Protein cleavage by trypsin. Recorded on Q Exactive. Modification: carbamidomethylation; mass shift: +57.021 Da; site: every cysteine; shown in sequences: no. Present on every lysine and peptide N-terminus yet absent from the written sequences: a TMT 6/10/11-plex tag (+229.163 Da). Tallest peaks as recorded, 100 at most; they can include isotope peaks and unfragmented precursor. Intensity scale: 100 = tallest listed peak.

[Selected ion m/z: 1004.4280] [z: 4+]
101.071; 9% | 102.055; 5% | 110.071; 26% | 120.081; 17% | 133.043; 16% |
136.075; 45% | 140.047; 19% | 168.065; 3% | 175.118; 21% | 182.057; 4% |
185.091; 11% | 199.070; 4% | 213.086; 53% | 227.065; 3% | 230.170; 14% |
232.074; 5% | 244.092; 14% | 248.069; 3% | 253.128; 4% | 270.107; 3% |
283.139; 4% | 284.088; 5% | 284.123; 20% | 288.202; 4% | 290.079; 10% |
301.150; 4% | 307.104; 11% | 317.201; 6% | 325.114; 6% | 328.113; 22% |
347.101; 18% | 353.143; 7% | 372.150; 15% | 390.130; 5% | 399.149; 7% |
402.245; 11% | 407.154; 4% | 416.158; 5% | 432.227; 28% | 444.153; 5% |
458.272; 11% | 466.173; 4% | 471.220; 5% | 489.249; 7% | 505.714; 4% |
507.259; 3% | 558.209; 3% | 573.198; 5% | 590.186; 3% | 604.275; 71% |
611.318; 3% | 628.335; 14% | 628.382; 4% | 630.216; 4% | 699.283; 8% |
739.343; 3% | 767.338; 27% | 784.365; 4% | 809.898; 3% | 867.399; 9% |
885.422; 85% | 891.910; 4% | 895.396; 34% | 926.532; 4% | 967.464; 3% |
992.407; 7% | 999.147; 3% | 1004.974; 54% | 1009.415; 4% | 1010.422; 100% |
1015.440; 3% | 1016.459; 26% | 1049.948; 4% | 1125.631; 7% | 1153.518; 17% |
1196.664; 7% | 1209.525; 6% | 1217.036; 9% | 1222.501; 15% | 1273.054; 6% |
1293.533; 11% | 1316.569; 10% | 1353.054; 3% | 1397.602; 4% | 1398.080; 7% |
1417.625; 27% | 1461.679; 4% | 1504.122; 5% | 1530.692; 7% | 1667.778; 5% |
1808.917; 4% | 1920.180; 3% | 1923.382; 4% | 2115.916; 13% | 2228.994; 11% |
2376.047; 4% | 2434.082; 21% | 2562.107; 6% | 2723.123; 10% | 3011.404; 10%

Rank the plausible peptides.
#1 SDGDYQDPDACEGFISCSNHITYHMPCPENLR | firm

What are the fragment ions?
  101.071 imm(Q)
  102.055 imm(E)
  110.071 imm(H)
  120.081 imm(F)
  133.043 imm(C(cam))
  136.075 imm(Y)
  175.118 y1
  185.091 DP-28 internal
  213.086 DP internal
  230.170 cleaved tag
  232.074 AC internal
  244.092 QD internal
  248.069 SC internal
  284.123 PDA internal
  288.202 y2
  290.079 CE internal
  317.201 b1
  328.113 DPD internal
  347.101 DAC internal
  399.149 DPDA internal
  402.245 y3
  407.154 DYQ internal
  432.227 b2
  444.153 PDAC internal
  489.249 b3
  573.198 PDACE internal
  604.275 b4
  611.318 y5-17
  628.335 y5
  630.216 PDACEG internal
  739.343 a5
  767.338 b5
  867.399 a6
  885.422 y7
  895.396 b6
  992.407 b7-18
  1010.422 b7
  1016.459 y8
  1049.948 y17-17^2
  1153.518 y9
  1217.036 y20^2
  1222.501 b9
  1273.054 y21-17^2
  1293.533 b10
  1316.569 y10
  1353.054 y22-17^2
  1417.625 y11
  1667.778 y13
  2115.916 y17
  2228.994 y18
  2376.047 y19
  2562.107 y21

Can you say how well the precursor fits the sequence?
Calculation gives m/z 1004.4302, hence an error of -2.2 ppm.

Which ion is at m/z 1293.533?
You are looking at b10 at m/z 1293.533, which corresponds to the first 10 residues (SDGDYQDPDA), charge 1+.

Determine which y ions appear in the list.
y1, y2, y3, y5, y7, y8, y9, y10, y11, y13, y17, y18, y19, y20 and y21.